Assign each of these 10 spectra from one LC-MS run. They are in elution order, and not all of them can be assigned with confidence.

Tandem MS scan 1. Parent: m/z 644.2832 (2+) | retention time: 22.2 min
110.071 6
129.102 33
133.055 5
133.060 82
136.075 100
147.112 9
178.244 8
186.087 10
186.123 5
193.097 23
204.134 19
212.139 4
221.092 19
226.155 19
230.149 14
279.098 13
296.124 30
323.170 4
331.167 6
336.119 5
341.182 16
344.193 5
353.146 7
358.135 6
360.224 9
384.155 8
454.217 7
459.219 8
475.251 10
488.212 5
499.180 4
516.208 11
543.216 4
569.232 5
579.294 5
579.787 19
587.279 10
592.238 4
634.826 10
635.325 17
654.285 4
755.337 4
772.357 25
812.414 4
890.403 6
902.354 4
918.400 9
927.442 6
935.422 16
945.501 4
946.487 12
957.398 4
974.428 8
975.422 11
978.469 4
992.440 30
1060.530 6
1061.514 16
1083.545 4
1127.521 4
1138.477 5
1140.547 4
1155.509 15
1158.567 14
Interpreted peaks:
133.060: y1
136.075: imm(Y)
186.087: GQ internal
193.097: YG-CO internal
212.139: b2-H2O
221.092: YG internal
230.149: b2
279.098: y2-NH3
296.124: y2
336.119: y3-NH3
344.193: b3
353.146: y3
358.135: NDGA internal
384.155: YGY internal
459.219: b4
488.212: b10-NH3²⁺
499.180: y4-NH3
516.208: y4
587.279: b6
755.337: b8-NH3
772.357: b8
918.400: b9-NH3
935.422: b9
974.428: b10-H2O
975.422: b10-NH3
992.440: b10
1138.477: b11-NH3
1155.509: b11
Proposed sequence: TKNDGAGQYGYN
Confidence: 0.98
Lower-ranked matches: n/a
Cleavages seen: 8 of 11

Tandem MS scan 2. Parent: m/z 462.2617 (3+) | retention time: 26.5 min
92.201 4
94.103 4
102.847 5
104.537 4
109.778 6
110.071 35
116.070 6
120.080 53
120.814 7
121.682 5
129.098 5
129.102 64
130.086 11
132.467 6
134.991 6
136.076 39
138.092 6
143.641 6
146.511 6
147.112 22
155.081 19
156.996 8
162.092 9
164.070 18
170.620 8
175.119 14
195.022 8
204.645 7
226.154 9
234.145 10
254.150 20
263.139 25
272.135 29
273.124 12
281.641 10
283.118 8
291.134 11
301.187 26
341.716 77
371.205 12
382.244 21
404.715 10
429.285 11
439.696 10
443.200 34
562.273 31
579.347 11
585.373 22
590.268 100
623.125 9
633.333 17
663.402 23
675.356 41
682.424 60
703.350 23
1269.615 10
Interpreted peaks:
120.080: imm(F)
129.102: y1-H2O
130.086: y1-NH3
147.112: y1
155.081: PG internal
226.154: KP internal
254.150: PGV internal
272.135: b2
301.187: y3
341.716: y7²⁺
382.244: PGVK internal
429.285: y4
443.200: b4
562.273: a5
585.373: y6
590.268: b5
675.356: a6
682.424: y7
703.350: b6
Proposed sequence: RN[Deamidated]NGFIPGVKPGK
Confidence: 0.80
Lower-ranked matches: RNN[Deamidated]GFIPGVKPGK [0.15]
The doubt is over which residue is modified.

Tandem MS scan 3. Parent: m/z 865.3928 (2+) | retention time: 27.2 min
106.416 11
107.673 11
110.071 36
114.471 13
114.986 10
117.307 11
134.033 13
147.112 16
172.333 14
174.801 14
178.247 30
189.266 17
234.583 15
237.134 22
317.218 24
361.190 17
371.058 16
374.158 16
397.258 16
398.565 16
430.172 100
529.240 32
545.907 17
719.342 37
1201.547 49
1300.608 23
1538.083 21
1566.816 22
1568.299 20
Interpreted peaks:
110.071: imm(H)
147.112: y1
237.134: HV internal
317.218: y3
430.172: b3
529.240: b4
719.342: y12²⁺
1201.547: y10
1300.608: y11
Proposed sequence: YEHVNSNYYQN[Deamidated]GIK
Confidence: 0.80
Lower-ranked matches: n/a

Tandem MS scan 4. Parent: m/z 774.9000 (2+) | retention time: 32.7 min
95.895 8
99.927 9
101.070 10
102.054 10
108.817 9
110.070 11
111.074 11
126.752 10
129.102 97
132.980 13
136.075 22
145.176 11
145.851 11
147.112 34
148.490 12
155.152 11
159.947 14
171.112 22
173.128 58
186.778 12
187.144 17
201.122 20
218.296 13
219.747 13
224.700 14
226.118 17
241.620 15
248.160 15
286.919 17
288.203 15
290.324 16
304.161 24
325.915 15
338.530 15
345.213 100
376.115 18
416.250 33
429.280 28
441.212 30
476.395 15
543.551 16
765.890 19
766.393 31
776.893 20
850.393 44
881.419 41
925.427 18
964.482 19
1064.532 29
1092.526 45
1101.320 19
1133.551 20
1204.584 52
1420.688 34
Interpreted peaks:
102.054: imm(E)
129.102: y1-H2O
147.112: y1
248.160: y2
345.213: y3
416.250: y4
765.890: prec-H2O²⁺
766.393: prec-H2O²⁺ M+1
850.393: y7
1092.526: y9
1133.551: b10
1204.584: b11
1420.688: y13
Proposed sequence: KGTGIELSW[Dioxidation]EAPTK
Confidence: 0.45
Lower-ranked matches: KGTGIEISW[Dioxidation]EAPTK [0.45]
I/L variants: identical fragment masses.

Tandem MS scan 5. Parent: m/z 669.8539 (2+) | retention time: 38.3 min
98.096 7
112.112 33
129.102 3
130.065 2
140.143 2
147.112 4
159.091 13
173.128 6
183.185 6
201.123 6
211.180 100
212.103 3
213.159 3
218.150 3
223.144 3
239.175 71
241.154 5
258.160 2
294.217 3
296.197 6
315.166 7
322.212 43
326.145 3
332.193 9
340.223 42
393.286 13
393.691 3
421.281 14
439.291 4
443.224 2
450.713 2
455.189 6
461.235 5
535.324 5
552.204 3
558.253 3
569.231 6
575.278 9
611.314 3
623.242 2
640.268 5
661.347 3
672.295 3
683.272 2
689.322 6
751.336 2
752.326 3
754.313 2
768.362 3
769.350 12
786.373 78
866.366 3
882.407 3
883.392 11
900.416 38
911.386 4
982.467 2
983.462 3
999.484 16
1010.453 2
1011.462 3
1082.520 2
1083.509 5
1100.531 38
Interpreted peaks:
98.096: a1
129.102: y1-H2O
147.112: y1
201.123: y2-NH3
211.180: a2
212.103: NP internal
218.150: y2
239.175: b2
315.166: y3-NH3
322.212: b3-H2O
326.145: NPN internal
332.193: y3
340.223: b3
393.691: y7²⁺
421.281: b4-H2O
439.291: b4
443.224: y4-H2O
450.713: y8²⁺
455.189: PNNE internal
461.235: y4
535.324: b5-H2O
558.253: y5-NH3
569.231: PNNEN internal
575.278: y5
640.268: PNNENA internal
672.295: y6-NH3
689.322: y6
768.362: y7-H2O
769.350: y7-NH3
786.373: y7
882.407: y8-H2O
883.392: y8-NH3
900.416: y8
982.467: y9-NH3
983.462: y9-NH3 M+1
999.484: y9
1082.520: y10-H2O
1083.509: y10-NH3
1100.531: y10
Proposed sequence: [Delta:H(2)C(2)]-VLTVNPNNENAK
Confidence: 0.80
Lower-ranked matches: n/a

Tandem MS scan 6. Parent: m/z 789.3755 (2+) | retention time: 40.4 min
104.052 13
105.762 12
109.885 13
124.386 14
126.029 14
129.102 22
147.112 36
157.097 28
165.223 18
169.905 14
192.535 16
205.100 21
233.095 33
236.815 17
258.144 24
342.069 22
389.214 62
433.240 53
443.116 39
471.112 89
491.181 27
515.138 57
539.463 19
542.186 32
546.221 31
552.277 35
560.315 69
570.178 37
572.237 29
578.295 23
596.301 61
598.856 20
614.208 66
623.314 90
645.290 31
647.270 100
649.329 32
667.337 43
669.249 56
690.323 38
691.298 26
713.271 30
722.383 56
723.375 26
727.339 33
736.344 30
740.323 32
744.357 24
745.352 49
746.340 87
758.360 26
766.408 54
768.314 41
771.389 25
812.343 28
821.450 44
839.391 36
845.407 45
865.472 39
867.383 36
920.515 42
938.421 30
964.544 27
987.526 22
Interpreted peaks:
104.052: imm(M)
129.102: y1-H2O
147.112: y1
205.100: a2
233.095: b2
258.144: y2-NH3
433.240: y4
515.138: b4
578.295: y5-H2O
596.301: y5
614.208: b5
649.329: y6-H2O
667.337: y6
713.271: b6
766.408: y7
812.343: b7
865.472: y8
964.544: y9
Proposed sequence: TMEEVVVVAYGTQK + an aluminium ion in place of three protons (+23.958 Da) (site open)
Confidence: 0.90
Lower-ranked matches: n/a

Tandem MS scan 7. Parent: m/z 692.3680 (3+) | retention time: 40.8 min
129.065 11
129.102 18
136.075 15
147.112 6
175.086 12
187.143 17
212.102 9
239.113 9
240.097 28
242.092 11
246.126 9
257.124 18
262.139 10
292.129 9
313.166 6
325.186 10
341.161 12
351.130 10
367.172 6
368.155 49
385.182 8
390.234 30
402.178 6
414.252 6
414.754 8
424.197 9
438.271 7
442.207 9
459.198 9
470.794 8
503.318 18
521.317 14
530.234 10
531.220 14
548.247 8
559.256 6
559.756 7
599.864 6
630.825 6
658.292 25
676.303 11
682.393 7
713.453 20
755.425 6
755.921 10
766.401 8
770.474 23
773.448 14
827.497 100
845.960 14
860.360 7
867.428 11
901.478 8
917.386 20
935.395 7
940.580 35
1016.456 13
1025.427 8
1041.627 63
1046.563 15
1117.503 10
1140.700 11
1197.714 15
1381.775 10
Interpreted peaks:
129.102: y1-H2O
136.075: imm(Y)
147.112: y1
212.102: GGP internal
239.113: b2-H2O
240.097: b2-NH3
257.124: b2
262.139: y2
292.129: QY internal
325.186: LGGP internal
367.172: b3-H2O
368.155: b3-NH3
385.182: b3
390.234: y3
414.252: y8²⁺
470.794: y9²⁺
503.318: y4
521.317: y10²⁺
530.234: b4-H2O
531.220: b4-NH3
548.247: b4
658.292: b5-H2O
676.303: b5
713.453: y6
755.425: y14-H2O²⁺
755.921: y14-NH3²⁺
770.474: y7
827.497: y8
845.960: y15²⁺
860.360: b6-H2O
901.478: y16-NH3²⁺
917.386: b7-H2O
935.395: b7
940.580: y9
1016.456: b8-H2O
1041.627: y10
1117.503: b9-H2O
1140.700: y11
1197.714: y12
1381.775: y13-H2O
Proposed sequence: QQQYQW[Oxidation]GVTLGGPIIKDK
Confidence: 0.90
Lower-ranked matches: n/a
Cleavages seen: 15 of 17

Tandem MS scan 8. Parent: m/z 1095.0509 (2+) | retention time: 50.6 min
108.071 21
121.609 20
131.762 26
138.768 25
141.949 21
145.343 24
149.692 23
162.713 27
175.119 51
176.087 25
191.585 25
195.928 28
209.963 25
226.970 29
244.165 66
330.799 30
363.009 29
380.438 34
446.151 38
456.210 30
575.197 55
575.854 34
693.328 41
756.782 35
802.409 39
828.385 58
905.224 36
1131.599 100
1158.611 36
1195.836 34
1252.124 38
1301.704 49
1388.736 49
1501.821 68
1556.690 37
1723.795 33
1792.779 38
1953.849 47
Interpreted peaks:
244.165: y2
446.151: b4
456.210: PE[Methyl]NT internal
575.197: b5
1131.599: y10
1301.704: y12
1388.736: y13
1501.821: y14
Proposed sequence: NESDELLSGLPE[Methyl]NTVVYAPK
Confidence: 0.35
Lower-ranked matches: n/a

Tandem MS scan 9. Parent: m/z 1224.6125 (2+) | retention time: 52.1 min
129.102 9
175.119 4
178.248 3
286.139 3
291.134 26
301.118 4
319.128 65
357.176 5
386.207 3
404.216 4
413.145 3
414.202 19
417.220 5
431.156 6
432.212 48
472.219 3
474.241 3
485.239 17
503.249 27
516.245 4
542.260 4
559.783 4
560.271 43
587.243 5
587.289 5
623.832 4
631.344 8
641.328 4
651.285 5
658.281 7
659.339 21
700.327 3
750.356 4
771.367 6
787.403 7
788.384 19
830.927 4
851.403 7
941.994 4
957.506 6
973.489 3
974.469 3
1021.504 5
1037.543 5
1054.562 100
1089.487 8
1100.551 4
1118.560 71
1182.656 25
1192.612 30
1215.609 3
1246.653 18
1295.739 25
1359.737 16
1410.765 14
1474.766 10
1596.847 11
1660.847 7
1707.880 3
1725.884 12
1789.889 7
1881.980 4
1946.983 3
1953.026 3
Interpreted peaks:
175.119: y1
286.139: GVE internal
291.134: a2
301.118: b2-H2O
319.128: b2
357.176: AGVE internal
404.216: a3
413.145: EWD-H2O internal
414.202: b3-H2O
417.220: y4
431.156: EWD internal
432.212: b3
472.219: GVEW internal
485.239: b4-H2O
503.249: b4
542.260: b5-H2O
559.783: y11²⁺
560.271: b5
587.289: y6-CH4SO
623.832: y12²⁺
631.344: a6
641.328: b6-H2O
651.285: y6
659.339: b6
750.356: y7
787.403: y8-CH4SO
788.384: b7
830.927: y15²⁺
851.403: y8
957.506: y10-CH4SO
973.489: y18²⁺
974.469: b8
1021.504: y10
1054.562: y11-CH4SO
1089.487: b9
1100.551: y11-H2O
1118.560: y11
1182.656: y12-CH4SO
1192.612: prec-CH4SO²⁺
1215.609: prec-H2O²⁺
1246.653: y12
1295.739: y13-CH4SO
1359.737: y13
1410.765: y14-CH4SO
1474.766: y14
1596.847: y15-CH4SO
1660.847: y15
1725.884: y16-CH4SO
1789.889: y16
1881.980: y18-CH4SO
1953.026: y19-CH4SO
Proposed sequence: [Delta:H(2)C(2)]-EYLAGVEWDIKPGITVSM[Oxidation]GGQR
Confidence: 0.90
Lower-ranked matches: n/a
Cleavages seen: 16 of 21

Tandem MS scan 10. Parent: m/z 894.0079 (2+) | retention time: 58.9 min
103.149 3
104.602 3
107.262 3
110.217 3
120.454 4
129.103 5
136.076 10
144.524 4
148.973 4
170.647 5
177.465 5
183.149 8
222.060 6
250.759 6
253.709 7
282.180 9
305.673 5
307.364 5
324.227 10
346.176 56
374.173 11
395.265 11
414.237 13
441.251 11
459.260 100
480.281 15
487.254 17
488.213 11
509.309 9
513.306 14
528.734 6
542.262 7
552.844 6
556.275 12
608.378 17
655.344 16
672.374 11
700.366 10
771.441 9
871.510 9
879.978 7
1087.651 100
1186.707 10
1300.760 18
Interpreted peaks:
129.103: y1-H2O
136.076: imm(Y)
324.227: PIL internal
346.176: a3
374.173: b3
395.265: PILA internal
459.260: a4
480.281: y4
487.254: b4
488.213: D[Dehydrated]YIN internal
509.309: PILAN internal
608.378: PILANV internal
672.374: a6
700.366: b6
1087.651: y10
1186.707: y11
1300.760: y12
Proposed sequence: LD[Dehydrated]YINVPILANVYVAK
Confidence: 0.40
Lower-ranked matches: n/a

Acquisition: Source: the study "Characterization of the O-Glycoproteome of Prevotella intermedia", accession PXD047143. organism=Prevotella intermedia ATCC 25611 = DSM 20706. Conditions of this sample: strain: ATCC 25611. Peptides were produced with trypsin as the protease. Instrument of acquisition: Orbitrap Fusion Lumos.